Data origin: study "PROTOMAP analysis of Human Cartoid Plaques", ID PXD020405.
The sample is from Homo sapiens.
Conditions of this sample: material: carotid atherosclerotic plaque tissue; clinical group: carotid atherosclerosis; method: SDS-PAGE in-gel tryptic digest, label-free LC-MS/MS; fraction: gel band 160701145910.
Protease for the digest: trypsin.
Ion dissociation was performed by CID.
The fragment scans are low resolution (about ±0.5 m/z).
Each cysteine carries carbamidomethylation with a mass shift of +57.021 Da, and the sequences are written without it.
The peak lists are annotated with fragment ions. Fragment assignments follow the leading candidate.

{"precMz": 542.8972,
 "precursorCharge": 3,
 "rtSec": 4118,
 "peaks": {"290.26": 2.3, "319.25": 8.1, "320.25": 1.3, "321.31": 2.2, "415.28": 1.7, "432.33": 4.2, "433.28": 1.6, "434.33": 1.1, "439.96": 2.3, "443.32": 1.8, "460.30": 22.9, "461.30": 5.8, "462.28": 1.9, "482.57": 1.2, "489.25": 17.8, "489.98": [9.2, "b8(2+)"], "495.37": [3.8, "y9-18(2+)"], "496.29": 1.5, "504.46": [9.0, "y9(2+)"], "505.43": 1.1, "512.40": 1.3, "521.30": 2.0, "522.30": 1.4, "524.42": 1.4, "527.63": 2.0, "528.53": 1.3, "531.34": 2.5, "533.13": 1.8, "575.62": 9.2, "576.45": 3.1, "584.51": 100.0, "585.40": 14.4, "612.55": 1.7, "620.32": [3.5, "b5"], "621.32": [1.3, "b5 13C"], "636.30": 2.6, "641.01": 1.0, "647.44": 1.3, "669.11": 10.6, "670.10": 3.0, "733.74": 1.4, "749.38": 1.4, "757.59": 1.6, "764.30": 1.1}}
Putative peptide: MEDDEEETTASTLR
Posterior probability: 60%